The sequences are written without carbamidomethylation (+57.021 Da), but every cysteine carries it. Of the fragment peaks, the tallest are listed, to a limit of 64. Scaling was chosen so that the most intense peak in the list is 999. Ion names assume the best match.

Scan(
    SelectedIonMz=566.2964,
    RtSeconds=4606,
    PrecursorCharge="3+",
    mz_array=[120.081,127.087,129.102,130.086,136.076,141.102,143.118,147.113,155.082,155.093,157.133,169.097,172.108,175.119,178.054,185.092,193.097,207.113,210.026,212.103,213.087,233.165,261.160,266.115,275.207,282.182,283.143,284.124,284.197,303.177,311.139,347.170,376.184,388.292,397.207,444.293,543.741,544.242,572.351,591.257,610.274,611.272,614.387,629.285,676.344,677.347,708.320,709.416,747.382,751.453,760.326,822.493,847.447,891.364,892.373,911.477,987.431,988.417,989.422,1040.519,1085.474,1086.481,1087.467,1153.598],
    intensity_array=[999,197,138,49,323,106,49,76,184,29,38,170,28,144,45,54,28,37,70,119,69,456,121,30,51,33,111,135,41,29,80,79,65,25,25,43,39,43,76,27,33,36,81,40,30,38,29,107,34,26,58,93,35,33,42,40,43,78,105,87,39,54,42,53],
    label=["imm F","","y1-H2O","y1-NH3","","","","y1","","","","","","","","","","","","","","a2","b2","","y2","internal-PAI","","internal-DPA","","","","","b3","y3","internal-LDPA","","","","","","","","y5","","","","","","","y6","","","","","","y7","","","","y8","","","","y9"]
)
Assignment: FLDPAIECHPELKK (secure, 99%)
Formula: C77H121N19O22S
Mass error: +1.1 ppm
From protein: Uncharacterized protein (LtaPh_2800100, A0A640KJM6)
Residues: 398-411
Protein's organism: Leishmania tarentolae

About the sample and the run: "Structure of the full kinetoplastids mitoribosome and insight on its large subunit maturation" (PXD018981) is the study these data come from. Species in the dataset: Leishmania tarentolae and Trypanosoma cruzi cruzi. Digest: trypsin. The mass spectrometer used was Q Exactive, with HCD as the fragmentation method.